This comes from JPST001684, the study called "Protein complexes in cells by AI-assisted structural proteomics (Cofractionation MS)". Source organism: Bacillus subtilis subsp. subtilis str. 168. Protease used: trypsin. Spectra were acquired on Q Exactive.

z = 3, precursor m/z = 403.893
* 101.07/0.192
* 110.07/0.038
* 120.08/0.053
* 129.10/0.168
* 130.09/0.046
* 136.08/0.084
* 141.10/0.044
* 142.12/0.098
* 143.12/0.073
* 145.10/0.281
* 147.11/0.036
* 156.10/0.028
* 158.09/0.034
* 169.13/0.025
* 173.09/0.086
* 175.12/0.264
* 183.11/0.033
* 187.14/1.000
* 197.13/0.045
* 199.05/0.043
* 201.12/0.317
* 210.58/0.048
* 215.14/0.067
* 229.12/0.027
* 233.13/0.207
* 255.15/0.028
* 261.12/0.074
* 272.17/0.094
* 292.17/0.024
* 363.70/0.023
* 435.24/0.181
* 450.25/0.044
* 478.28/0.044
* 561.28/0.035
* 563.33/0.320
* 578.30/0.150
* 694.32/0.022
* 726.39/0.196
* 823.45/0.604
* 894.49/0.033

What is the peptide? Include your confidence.
#1 TITAPYKYPR: 99%

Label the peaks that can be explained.
187.14 a2; 823.45 y6; 563.33 y4; 145.10 TA-CO internal; 175.12 y1; 233.13 PY-CO internal; 726.39 y5; 435.24 y3; 272.17 y2; 173.09 TA internal; 136.08 Y immonium; 261.12 PY internal; 215.14 b2; 197.13 b2-H2O; 158.09 y1-NH3; 894.49 y7; 255.15 y2-NH3; 292.17 YK internal; 363.70 y5++

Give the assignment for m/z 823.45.
The signal at m/z 823.45 corresponds to y6, namely the last 6 residues (PYKYPR), charge 1+.